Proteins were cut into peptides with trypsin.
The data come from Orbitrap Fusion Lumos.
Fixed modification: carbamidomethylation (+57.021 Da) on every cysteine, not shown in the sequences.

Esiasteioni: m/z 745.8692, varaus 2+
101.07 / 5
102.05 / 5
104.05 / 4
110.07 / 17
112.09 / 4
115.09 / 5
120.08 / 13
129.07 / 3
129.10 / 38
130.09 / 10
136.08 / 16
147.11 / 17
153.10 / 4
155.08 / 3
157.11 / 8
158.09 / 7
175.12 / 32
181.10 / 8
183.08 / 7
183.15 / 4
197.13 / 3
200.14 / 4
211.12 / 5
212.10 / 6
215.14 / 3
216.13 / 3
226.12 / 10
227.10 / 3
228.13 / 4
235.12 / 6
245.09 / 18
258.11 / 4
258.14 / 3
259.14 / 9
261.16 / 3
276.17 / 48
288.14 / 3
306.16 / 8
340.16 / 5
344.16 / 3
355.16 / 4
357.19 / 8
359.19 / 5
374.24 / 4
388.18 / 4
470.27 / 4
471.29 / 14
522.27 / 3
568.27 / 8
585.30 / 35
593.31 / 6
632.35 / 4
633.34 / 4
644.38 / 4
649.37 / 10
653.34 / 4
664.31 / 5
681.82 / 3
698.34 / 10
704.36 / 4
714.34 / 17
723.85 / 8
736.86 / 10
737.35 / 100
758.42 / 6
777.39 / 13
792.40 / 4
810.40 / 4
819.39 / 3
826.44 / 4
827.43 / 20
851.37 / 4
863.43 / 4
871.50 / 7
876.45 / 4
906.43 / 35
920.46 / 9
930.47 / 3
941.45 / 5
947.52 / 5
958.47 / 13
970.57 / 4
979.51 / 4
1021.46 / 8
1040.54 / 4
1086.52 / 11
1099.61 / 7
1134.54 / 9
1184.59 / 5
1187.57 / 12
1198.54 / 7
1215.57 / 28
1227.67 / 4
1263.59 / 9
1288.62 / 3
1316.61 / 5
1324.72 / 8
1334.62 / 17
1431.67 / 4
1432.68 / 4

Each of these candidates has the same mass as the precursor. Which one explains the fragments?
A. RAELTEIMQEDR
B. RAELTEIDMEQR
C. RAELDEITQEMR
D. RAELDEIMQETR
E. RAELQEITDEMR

The answer is D.

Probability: 0.99
Fragment matches: Q immonium at 101.07 | E immonium at 102.05 | M immonium at 104.05 | R-NH3 immonium at 112.09 | y1-H2O at 157.11 | y1-NH3 at 158.09 | y1 at 175.12 | b2-NH3 at 211.12 | int(QE) at 258.11 | y2-NH3 at 259.14 | y2 at 276.17 | b3-NH3 at 340.16 | b3 at 357.19 | y3-NH3 at 388.18 | b4 at 470.27 | b5-NH3 at 568.27 | b5 at 585.30 | y5 at 664.31 | b6 at 714.34 | parent-H2O(2+) at 736.86 | parent-NH3(2+) at 737.35 | y6 at 777.39 | b7-NH3 at 810.40 | b7 at 827.43 | y7 at 906.43 | a8 at 930.47 | b8 at 958.47 | y8 at 1021.46 | b9 at 1086.52 | y9 at 1134.54 | a10 at 1187.57 | b10-NH3 at 1198.54 | b10 at 1215.57 | y10 at 1263.59 | a11 at 1288.62 | b11 at 1316.61 | y11 at 1334.62
Probably mixed in: EAIAHAQAAGVPM[Oxidation]VFAINKVDKPGANPDK [z=4] - y1 at 147.11 | y3 at 359.19 | b5 at 522.27 | b6 at 593.31 | y7 at 698.34 | b8 at 792.40 | y8 at 826.44 | b9 at 863.43 | b10 at 920.46 | y10 at 1040.54